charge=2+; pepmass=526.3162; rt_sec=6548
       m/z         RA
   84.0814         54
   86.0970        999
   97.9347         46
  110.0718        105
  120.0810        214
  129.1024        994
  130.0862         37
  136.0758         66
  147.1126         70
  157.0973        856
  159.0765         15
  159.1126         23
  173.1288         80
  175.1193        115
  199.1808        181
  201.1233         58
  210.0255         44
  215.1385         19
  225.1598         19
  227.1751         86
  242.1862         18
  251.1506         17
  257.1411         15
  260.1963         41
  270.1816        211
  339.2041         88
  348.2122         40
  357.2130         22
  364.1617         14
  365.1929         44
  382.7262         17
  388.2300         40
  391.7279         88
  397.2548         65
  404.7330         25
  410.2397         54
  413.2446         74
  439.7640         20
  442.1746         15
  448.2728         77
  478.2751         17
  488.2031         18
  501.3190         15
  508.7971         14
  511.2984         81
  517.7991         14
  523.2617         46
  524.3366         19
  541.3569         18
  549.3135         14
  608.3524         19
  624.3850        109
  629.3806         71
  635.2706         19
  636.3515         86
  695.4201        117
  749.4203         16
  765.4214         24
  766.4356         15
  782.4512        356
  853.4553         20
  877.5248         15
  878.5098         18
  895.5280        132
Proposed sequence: (carb)-ILSAINHLK
ID confidence: 85%
Alternatives: another sequence or form, probability 15%
Modified residues: carbamylation on the N-terminus; Mass error: -0.7 ppm; Cleavages seen: 8 of 8; Source protein: Uncharacterized protein (NEMVEDRAFT_v1g245153, A7SGM0); Position in protein: 136-144; Protein's organism: Nematostella vectensis; Observed mass: 1050.618 Da
Marked peaks: y1 +K at 147.11; y2 +L at 260.20; y3 +H at 397.25; y4 +N at 511.30; y5 +I at 624.39; y6 +A at 695.42; y6²⁺ at 348.21; y7 +S at 782.45; y7²⁺ at 391.73; y8 +L at 895.53; y8²⁺ at 448.27; b1 +(carb)-I at 157.10; b2 +L at 270.18; b3 +S at 357.21; y1-NH3 at 130.09; y7-NH3 at 765.42; y7-H2O²⁺ at 382.73; y8-H2O at 877.52; y8-NH3 at 878.51; b3-H2O at 339.20; b4-H2O at 410.24; a1 at 129.10; a2 at 242.19; parent-NH3²⁺ at 517.80; int. SA at 159.08; int. LS-CO at 173.13; int. LS at 201.12; int. HL at 251.15; int. INH at 365.19; int. INHL at 478.28; imm K-NH3 at 84.08; imm L/I at 86.10; imm H at 110.07

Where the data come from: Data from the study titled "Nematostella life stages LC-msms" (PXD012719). Organism: Nematostella vectensis. The protein sample was treated with trypsin for digestion. Acquired on Q Exactive with HCD.